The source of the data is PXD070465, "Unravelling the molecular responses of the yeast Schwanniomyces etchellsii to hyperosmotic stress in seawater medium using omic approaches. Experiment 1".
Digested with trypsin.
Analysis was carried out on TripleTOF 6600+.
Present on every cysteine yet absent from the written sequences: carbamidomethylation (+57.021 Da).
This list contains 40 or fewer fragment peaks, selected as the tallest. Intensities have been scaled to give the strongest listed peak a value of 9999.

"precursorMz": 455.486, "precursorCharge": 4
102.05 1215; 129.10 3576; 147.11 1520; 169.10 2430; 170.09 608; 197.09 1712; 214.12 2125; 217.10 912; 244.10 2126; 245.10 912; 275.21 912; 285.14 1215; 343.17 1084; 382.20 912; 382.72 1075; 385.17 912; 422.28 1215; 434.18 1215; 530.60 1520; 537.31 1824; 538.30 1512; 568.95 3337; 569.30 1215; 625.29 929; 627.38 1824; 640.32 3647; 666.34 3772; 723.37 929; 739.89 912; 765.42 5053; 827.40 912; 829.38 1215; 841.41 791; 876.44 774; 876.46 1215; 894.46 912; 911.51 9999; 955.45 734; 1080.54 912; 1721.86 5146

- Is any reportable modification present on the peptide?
  No modification to report.

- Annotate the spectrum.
  147.11 y1+ +K, 275.21 y2+ +K, 422.28 y3+ +F, 537.31 y4+ +D, 666.34 y5+ +E, 765.42 y6+ +V, 214.12 b2+ +VN, 343.17 b3+ +E, 129.10 y1-H2O+, 876.44 y7-NH3+, 197.09 b2-NH3+, 723.37 b7-NH3+

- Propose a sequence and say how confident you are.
  VNEAKPTDAQVEDFKK, 99%

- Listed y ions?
  y1, y2, y3, y4, y5 and y6.

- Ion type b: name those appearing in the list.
  b2 and b3.

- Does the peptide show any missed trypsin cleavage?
  Yes: after K15 (1 in all).